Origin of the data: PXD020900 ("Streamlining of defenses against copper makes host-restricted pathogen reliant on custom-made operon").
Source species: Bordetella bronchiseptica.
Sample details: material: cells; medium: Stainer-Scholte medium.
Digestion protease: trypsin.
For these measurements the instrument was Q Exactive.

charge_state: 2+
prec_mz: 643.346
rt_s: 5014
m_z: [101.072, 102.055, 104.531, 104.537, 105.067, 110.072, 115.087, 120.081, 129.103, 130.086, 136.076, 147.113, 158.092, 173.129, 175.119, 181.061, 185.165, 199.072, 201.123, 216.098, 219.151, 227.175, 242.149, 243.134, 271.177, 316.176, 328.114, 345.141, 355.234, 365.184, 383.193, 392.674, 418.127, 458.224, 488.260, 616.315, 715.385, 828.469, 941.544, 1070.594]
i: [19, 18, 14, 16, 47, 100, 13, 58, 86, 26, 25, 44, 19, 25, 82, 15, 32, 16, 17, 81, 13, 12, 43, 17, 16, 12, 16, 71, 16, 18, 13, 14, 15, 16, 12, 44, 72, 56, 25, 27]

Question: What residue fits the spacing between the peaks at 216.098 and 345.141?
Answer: The separation is 129.043, consistent with glutamate (E) at residue mass 129.043.

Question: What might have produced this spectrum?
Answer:
1) SQELLVQANQR | 99%

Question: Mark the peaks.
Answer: 175.119 (y1); 216.098 (b2); 715.385 (y6); 345.141 (b3); 828.469 (y7); 616.315 (y5); 1070.594 (y9); 941.544 (y8); 158.092 (y1-NH3); 101.072 (imm. Q); 102.055 (imm. E); 243.134 (int EL); 328.114 (b3-NH3); 199.072 (b2-NH3); 458.224 (b4); 488.260 (y4); 227.175 (int LL)

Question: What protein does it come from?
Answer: Outer membrane efflux protein OprM (oprM_1, A0ABR4RFI1), residues 407 to 417.